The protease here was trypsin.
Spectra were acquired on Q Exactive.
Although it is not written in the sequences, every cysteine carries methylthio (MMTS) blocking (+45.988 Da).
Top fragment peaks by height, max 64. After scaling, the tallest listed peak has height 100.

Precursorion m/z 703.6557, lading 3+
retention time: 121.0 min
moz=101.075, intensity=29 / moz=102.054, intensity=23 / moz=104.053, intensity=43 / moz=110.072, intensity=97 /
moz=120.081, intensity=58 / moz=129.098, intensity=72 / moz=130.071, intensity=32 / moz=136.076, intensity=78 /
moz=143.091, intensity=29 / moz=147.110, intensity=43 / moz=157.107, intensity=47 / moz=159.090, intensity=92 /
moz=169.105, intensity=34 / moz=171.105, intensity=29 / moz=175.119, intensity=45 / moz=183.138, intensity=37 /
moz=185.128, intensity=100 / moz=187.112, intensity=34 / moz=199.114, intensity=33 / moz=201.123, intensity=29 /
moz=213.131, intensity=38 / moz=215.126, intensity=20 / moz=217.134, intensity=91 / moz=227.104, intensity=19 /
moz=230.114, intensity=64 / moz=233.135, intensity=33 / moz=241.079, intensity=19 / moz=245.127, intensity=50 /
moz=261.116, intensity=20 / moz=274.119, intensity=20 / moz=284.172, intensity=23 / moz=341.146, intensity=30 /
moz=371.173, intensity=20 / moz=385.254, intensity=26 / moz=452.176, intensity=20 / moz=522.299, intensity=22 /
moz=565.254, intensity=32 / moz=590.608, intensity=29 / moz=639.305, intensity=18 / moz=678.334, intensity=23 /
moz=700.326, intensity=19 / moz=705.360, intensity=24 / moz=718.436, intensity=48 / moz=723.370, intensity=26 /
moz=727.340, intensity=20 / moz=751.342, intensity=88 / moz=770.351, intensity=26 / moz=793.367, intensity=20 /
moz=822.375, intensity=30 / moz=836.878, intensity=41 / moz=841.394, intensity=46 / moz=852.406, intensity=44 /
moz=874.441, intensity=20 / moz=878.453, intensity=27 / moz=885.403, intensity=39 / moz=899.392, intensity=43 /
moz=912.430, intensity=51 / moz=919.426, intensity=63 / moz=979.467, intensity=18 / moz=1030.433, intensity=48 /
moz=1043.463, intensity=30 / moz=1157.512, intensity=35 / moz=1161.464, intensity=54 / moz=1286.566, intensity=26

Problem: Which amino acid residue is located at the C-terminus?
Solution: Lysine (K)

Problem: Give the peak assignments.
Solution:
y2 +HK	284.172
y5 +EQH	678.334
y6 +Y	841.394
y7 +A	912.430
y8 +M	1043.463
y9 +N	1157.512
y10 +E	1286.566
y11++ +L	700.326
y12++ +W	793.367
y13++ +S	836.878
y14++ +P	885.403
y14+++	590.608
b2 +[Gln->pyro-Glu]-QE	241.079
internal-PSW	371.173
internal-PSWLEN	727.340
Imm-E	102.054
Imm-M	104.053
Imm-H	110.072
Imm-Y	136.076
Imm-W	159.090

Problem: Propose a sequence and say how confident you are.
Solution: [Gln->pyro-Glu]-QEVPSWLENMAYEQHHK
Chance of being right: 99%
Close rivals: none found
Probably mixed in: TPPNEALEPENPAWICQR (3+), giving y1 175.119, y3 452.176, y4 565.254, b7 723.370, y6 822.375, b8 852.406, y7 919.426